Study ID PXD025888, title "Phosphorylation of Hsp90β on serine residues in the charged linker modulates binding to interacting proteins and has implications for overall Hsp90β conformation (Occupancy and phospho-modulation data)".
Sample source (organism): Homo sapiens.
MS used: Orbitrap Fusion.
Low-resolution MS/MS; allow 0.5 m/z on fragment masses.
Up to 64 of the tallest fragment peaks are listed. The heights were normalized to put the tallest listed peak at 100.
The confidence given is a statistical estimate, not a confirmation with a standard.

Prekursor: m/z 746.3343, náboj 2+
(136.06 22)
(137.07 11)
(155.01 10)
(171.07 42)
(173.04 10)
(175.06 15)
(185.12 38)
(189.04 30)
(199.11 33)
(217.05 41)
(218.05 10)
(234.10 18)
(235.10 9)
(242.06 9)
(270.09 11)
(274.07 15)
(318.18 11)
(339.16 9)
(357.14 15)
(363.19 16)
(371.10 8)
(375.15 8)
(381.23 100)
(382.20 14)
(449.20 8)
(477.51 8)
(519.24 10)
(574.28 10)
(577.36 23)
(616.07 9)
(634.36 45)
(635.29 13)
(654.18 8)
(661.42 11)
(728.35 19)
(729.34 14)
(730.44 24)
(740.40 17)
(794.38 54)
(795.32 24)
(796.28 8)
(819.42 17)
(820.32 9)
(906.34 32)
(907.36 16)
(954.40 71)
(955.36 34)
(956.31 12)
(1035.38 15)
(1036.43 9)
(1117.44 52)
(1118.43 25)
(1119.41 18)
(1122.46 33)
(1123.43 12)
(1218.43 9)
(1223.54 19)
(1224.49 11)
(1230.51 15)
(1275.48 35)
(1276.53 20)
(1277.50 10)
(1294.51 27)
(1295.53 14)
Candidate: SEGTYC(+57.02)C(+57.02)GPVPVR(+10.01)
ID confidence: 0.99
Molecular formula: C55[13C]6H96N14[15N]4O21S2; Precursor error: +1.3 ppm; Matched intensity: 56%; Bond coverage: 9 of 12; Protein's organism: Homo sapiens; Measured neutral mass: 1490.654 Da; Order taken from the database: S1-E2, P9-V10, P11-V12
Assignments: imm. Y at 136.06, y1+ at 185.12, a2+ at 189.04, b2-H2O+ at 199.11, b2+ at 217.05, b3+ at 274.07, b4-H2O+ at 357.14, y3-H2O+ at 363.19, b4+ at 375.15, y3+ at 381.23, y3+ isotope at 382.20, y5+ at 577.36, y6+ at 634.36, y6+ isotope at 635.29, y7+ at 794.38, y7+ isotope at 795.32, y8+ at 954.40, y8+ isotope at 955.36, y9+ at 1117.44, y9+ isotope at 1118.43, y10+ at 1218.43, y11+ at 1275.48, y11+ isotope at 1276.53